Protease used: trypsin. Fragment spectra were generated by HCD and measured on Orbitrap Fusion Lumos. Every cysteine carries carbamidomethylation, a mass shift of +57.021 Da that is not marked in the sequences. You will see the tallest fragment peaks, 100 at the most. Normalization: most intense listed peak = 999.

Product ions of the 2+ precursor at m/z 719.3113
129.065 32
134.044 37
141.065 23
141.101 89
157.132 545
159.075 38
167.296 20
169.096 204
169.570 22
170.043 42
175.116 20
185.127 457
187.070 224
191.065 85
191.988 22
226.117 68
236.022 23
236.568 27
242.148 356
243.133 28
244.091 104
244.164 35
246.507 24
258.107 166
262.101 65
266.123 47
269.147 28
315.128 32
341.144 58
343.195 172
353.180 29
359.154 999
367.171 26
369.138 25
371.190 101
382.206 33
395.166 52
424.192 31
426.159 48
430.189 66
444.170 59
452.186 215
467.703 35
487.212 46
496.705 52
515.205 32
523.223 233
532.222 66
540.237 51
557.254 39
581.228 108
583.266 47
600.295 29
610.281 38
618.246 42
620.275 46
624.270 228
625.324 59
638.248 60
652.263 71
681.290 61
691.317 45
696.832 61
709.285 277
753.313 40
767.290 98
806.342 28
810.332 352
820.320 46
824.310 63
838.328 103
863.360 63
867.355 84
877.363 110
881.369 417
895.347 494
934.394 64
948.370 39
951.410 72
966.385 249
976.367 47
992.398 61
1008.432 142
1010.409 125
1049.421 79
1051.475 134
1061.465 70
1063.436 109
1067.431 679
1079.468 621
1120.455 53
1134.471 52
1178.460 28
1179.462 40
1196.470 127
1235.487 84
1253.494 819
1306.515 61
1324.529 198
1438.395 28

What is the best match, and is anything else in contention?
1) LAGEGEAGEHGAPAGD, probability 0.99

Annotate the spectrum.
129.065 int AG | 134.044 y1 | 141.101 int AP-28 | 157.132 a2 | 159.075 int GE-28 | 169.096 int AP | 185.127 b2 | 187.070 int GE | 191.065 y2 | 226.117 int GAP | 242.148 b3 | 244.091 y3-18 | 258.107 int AGE | 262.101 y3 | 266.123 int HGA | 315.128 int AGEG | 341.144 y4-18 | 343.195 a4 | 353.180 b4-18 | 359.154 y4 | 371.190 b4 | 395.166 int AGEH | 430.189 y5 | 487.212 y6 | 496.705 y11-18^2+ | 540.237 b12^2+ | 557.254 b6 | 610.281 b7-18 | 618.246 y14-18^2+ | 624.270 y7 | 753.313 y8 | 810.332 y9 | 863.360 y10-18 | 881.369 y10 | 951.410 b10 | 992.398 y11-18 | 1008.432 b11 | 1010.409 y11 | 1049.421 y12-18 | 1051.475 a12 | 1061.465 b12-18 | 1067.431 y12 | 1079.468 b12 | 1178.460 y13-18 | 1179.462 y13-18 isotope | 1196.470 y13 | 1235.487 y14-18 | 1253.494 y14 | 1306.515 y15-18 | 1324.529 y15

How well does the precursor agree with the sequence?
The mass error is -6.1 ppm, as the calculated m/z is 719.3157.

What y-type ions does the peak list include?
y1, y2, y3, y4, y5, y6, y7, y8, y9, y10, y11, y12, y13, y14 and y15.

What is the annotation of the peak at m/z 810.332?
Peak m/z 810.332 -> y9: the last 9 residues (GEHGAPAGD), charge 1+.

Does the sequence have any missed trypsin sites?
There are none.